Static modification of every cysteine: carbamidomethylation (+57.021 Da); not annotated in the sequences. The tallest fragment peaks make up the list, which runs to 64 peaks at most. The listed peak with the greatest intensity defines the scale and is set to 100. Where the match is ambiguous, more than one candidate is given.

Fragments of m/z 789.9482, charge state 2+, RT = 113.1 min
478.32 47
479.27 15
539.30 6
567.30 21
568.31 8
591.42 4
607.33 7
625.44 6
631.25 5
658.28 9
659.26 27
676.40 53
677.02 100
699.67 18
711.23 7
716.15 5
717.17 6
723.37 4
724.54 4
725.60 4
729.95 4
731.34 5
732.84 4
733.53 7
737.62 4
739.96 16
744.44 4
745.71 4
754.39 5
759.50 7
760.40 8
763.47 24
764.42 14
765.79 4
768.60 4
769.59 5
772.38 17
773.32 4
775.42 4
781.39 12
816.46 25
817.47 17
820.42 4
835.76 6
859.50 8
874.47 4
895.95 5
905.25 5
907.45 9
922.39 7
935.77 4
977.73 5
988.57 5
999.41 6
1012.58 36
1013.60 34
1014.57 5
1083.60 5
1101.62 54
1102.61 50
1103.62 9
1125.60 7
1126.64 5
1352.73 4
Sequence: GGLPELPVGPALPKAY
How sure: confident
Modifications: none
Formula: C75H119N17O20
Theoretical neutral mass: 1577.8817 Da
Share of listed intensity explained: 45%
Bonds covered: 8 of 15
Protein: Agrin (AGRN, O00468)
Taxon: Homo sapiens
Assignments:
478.32 47 y4
479.27 15 y4 iso1
539.30 6 a6
567.30 21 b6
568.31 8 b6 iso1
591.42 4 y5
607.33 7 n/a
625.44 6 n/a
631.25 5 n/a
658.28 9 n/a
659.26 27 n/a
676.40 53 y13 2+
677.02 100 n/a
699.67 18 b15 2+
711.23 7 n/a
716.15 5 n/a
717.17 6 n/a
723.37 4 n/a
724.54 4 n/a
725.60 4 n/a
729.95 4 n/a
731.34 5 n/a
732.84 4 n/a
733.53 7 n/a
737.62 4 n/a
739.96 16 n/a
744.44 4 n/a
745.71 4 n/a
754.39 5 n/a
759.50 7 y7
760.40 8 n/a
763.47 24 b8
764.42 14 b8 iso1
765.79 4 n/a
768.60 4 n/a
769.59 5 n/a
772.38 17 n/a
773.32 4 n/a
775.42 4 n/a
781.39 12 n/a
816.46 25 y8
817.47 17 y8 iso1
820.42 4 b9
835.76 6 n/a
859.50 8 n/a
874.47 4 n/a
895.95 5 n/a
905.25 5 n/a
907.45 9 n/a
922.39 7 n/a
935.77 4 n/a
977.73 5 n/a
988.57 5 b11
999.41 6 n/a
1012.58 36 y10
1013.60 34 n/a
1014.57 5 n/a
1083.60 5 b12-H2O
1101.62 54 b12
1102.61 50 n/a
1103.62 9 n/a
1125.60 7 y11
1126.64 5 y11 iso1
1352.73 4 n/a

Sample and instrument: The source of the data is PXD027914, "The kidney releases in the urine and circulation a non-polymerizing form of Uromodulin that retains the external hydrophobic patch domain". The sample was taken from Homo sapiens. Proteolysis was carried out with chymotrypsin. Precursor fragmentation: CID. Fragments were measured at unit resolution, so match them within 0.5 m/z.